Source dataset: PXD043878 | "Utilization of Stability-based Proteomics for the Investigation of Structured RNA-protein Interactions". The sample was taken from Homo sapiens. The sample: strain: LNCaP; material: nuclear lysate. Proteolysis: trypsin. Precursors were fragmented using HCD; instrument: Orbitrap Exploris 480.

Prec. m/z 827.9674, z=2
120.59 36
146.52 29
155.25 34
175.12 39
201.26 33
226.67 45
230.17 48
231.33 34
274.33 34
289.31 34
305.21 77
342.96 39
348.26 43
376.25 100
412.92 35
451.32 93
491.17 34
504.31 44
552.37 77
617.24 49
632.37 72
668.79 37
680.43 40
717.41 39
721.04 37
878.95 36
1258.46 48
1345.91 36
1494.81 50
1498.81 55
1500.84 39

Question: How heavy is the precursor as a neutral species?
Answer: In daltons, 1653.920, from (m/z − 1.00728) × 2.

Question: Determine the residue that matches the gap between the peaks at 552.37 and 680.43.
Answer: The difference is 128.06, which corresponds to glutamine (Q), residue mass 128.06.

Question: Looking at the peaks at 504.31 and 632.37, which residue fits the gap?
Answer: Gap 128.06: glutamine (Q), residue mass 128.06.

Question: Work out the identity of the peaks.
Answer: 451.32 y1, 552.37 y2, 680.43 y3, 376.25 b1, 504.31 b2, 632.37 b3, 348.26 a1, 305.21 cleaved tag

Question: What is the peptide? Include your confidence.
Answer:
1. [+304.2071]-AQQSGAQQTK[+304.2071]	0.99

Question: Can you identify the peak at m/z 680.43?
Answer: It is y3 at m/z 680.43: the last 3 residues (QTK), charge 1+.

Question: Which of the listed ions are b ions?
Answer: b1, b2 and b3.

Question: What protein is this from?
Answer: Septin-11 (SEPTIN11, Q9NVA2), residues 409 to 418.